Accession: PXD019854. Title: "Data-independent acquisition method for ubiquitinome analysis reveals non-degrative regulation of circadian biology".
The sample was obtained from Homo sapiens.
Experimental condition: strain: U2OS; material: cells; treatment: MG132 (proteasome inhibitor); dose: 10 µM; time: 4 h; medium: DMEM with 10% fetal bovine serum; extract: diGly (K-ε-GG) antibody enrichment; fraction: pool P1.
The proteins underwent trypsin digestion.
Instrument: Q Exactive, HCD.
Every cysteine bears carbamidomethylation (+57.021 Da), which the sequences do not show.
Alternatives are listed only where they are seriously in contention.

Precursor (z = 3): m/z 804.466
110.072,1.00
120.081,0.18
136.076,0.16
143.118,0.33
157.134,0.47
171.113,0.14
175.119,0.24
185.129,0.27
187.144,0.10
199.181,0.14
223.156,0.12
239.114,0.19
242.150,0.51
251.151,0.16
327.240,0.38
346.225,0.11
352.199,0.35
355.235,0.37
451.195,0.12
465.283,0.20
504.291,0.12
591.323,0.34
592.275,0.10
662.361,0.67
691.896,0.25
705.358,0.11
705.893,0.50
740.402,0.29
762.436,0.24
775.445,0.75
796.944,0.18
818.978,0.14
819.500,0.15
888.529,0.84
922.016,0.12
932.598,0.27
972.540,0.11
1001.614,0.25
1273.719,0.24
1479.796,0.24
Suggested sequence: AIGIITHILPEDHLLLASSK[GG]R (secure)
Modifications: a diglycine remnant of ubiquitin on K20; Calculated monoisotopic mass: 2410.3696 Da; Explained intensity: 89%; Taxon: Homo sapiens; Residues whose order the peaks leave open: A1-I2, H7-I8, P10-D12, S19-K20
Explained peaks:
mz,ion
175.119,y1 +R
504.291,y3 +SK[GG]
591.323,y4 +S
662.361,y5 +A
775.445,y6 +L
888.529,y7 +L
1001.614,y8 +L
1479.796,y12
740.402,y12++
796.944,y13++ +L
922.016,y15++ +HI
972.540,y16++ +T
185.129,b2 +AI
242.150,b3 +G
355.235,b4 +I
932.598,b9
1273.719,b12 +PED
705.893,b13++ +H
762.436,b14++ +L
818.978,b15++ +L
157.134,a2
327.240,a4
143.118,IG-CO internal
171.113,IG internal
223.156,HI-CO internal
239.114,TH internal
251.151,HI internal
352.199,ITH internal
465.283,IITH internal
592.275,PEDHL internal
705.358,PEDHLL internal
110.072,Imm-H